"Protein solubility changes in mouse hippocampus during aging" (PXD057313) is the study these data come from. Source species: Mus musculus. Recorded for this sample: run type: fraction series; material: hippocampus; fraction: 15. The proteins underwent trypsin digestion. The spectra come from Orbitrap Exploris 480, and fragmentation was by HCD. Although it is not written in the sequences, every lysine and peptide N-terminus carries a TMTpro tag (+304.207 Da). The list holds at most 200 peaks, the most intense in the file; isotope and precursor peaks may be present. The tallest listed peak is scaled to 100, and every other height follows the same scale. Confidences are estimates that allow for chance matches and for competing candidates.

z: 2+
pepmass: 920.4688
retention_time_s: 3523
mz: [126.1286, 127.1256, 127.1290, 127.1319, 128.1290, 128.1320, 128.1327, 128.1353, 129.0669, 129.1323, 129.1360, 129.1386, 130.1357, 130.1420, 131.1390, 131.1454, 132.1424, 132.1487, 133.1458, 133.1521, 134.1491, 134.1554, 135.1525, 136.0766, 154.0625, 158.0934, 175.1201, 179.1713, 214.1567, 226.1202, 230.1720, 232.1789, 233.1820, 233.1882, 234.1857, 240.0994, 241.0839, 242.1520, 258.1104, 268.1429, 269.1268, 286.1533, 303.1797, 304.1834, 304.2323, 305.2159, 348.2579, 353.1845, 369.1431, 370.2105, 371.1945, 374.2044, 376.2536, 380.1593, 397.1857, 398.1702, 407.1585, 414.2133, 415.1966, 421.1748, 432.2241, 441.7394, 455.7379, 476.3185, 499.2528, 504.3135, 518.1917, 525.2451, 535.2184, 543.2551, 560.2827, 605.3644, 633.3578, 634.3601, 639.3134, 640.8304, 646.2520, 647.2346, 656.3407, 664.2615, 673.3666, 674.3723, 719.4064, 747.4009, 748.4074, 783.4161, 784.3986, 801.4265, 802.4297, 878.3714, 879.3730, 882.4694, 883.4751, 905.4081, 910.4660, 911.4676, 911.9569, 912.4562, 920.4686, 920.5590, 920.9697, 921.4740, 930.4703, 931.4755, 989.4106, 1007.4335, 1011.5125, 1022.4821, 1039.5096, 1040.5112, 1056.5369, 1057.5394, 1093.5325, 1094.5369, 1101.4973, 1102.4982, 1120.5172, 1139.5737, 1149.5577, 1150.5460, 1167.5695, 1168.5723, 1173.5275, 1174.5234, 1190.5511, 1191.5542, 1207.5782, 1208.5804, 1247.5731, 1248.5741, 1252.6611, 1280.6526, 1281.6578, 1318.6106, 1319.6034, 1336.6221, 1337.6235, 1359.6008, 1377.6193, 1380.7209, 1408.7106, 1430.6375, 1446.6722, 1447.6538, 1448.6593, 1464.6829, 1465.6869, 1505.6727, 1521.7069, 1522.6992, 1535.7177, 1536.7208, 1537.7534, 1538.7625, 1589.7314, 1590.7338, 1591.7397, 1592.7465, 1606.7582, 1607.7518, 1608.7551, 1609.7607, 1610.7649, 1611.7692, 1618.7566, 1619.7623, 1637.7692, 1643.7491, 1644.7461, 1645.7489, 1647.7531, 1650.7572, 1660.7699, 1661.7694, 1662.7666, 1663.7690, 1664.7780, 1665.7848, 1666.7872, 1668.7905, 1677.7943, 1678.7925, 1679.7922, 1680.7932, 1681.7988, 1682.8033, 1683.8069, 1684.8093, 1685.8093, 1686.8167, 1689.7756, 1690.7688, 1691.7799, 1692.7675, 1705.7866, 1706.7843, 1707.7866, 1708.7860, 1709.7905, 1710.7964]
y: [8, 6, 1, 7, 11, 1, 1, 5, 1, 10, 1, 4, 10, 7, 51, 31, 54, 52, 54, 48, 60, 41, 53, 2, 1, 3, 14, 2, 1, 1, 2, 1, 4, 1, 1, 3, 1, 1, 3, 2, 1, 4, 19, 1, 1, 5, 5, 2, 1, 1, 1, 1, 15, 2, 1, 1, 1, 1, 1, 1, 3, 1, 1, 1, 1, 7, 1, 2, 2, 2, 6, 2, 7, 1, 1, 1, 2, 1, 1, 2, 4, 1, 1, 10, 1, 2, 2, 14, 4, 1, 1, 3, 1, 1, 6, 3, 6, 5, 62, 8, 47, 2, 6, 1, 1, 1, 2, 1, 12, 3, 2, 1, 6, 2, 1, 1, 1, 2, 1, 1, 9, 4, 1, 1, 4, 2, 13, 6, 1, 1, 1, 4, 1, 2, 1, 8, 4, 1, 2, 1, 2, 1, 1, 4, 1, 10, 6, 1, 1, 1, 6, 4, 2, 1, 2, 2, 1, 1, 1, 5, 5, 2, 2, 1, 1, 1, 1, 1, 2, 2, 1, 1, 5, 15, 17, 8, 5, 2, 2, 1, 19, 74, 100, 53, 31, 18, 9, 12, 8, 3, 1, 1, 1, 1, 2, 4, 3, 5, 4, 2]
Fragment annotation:
* 175.1201 = y1 +R
* 303.1797 = y2 +Q
* 432.2241 = y3 +E
* 560.2827 = y4 +Q
* 673.3666 = y5 +L
* 801.4265 = y6 +Q
* 930.4703 = y7 +E
* 1093.5325 = y8 +Y
* 1207.5782 = y9 +N
* 1336.6221 = y10 +E
* 1464.6829 = y11 +Q
* 376.2536 = b1 +A
* 504.3135 = b2 +Q
* 633.3578 = b3 +E
* 747.4009 = b4 +N
* 910.4660 = b5 +Y
* 1039.5096 = b6 +E
* 1167.5695 = b7 +Q
* 1280.6526 = b8 +L
* 1408.7106 = b9 +Q
* 1537.7534 = b10 +E
* 158.0934 = y1-NH3
* 286.1533 = y2-NH3
* 414.2133 = y3-H2O
* 415.1966 = y3-NH3
* 543.2551 = y4-NH3
* 656.3407 = y5-NH3
* 783.4161 = y6-H2O
* 784.3986 = y6-NH3
* 1190.5511 = y9-NH3
* 1318.6106 = y10-H2O
* 1446.6722 = y11-H2O
* 1447.6538 = y11-NH3
* 1022.4821 = b6-NH3
* 1149.5577 = b7-H2O
* 1150.5460 = b7-NH3
* 348.2579 = a1
* 476.3185 = a2
* 605.3644 = a3
* 719.4064 = a4
* 882.4694 = a5
* 1011.5125 = a6
* 1139.5737 = a7
* 1252.6611 = a8
* 1380.7209 = a9
* 911.9569 = parent-NH3++
* 920.4686 = parent++
* 214.1567 = QL-CO internal
* 240.0994 = QE-H2O internal
* 242.1520 = QL internal
* 258.1104 = QE internal
* 353.1845 = EQL-H2O internal
* 370.2105 = QLQ internal
* 371.1945 = EQL internal
* 407.1585 = ENY internal
* 421.1748 = YEQ internal
* 499.2528 = EQLQ internal
* 535.2184 = QENY internal
* 136.0766 = imm(Y)
* 305.2159 = tag ion
* 126.1286 = reporter
* 127.1256 = reporter
* 127.1290 = reporter
* 127.1319 = reporter
* 128.1290 = reporter
* 128.1320 = reporter
* 128.1327 = reporter
* 128.1353 = reporter
* 129.1323 = reporter
* 129.1360 = reporter
* 129.1386 = reporter
* 130.1357 = reporter
* 130.1420 = reporter
* 131.1390 = reporter
* 131.1454 = reporter
* 132.1424 = reporter
* 132.1487 = reporter
* 133.1458 = reporter
* 133.1521 = reporter
* 134.1491 = reporter
* 134.1554 = reporter
* 135.1525 = reporter
* 304.1834 = y2 iso1
* 634.3601 = b3 iso1
* 674.3723 = y5 iso1
* 748.4074 = b4 iso1
* 802.4297 = y6 iso1
* 883.4751 = a5 iso1
* 911.4676 = b5 iso1
* 912.4562 = parent-NH3++ iso1
* 920.9697 = parent++ iso1
* 921.4740 = parent++ iso2
* 931.4755 = y7 iso1
* 1040.5112 = b6 iso1
* 1094.5369 = y8 iso1
* 1168.5723 = b7 iso1
* 1191.5542 = y9-NH3 iso1
* 1208.5804 = y9 iso1
* 1281.6578 = b8 iso1
* 1319.6034 = y10-H2O iso1
* 1337.6235 = y10 iso1
* 1448.6593 = y11-NH3 iso1
* 1465.6869 = y11 iso1
* 1538.7625 = b10 iso1
Best hit: AQENYEQLQEQR
Assignment confidence: firm
Not ruled out: -
Monoisotopic mass: 1838.9083 Da
Precursor error: +8.0 ppm
Intensity explained: 65%
Backbone bonds with an ion: 11 of 11
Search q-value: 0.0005
Precursor neutral mass: 1838.923 Da
Order not fixed by the main ion series: none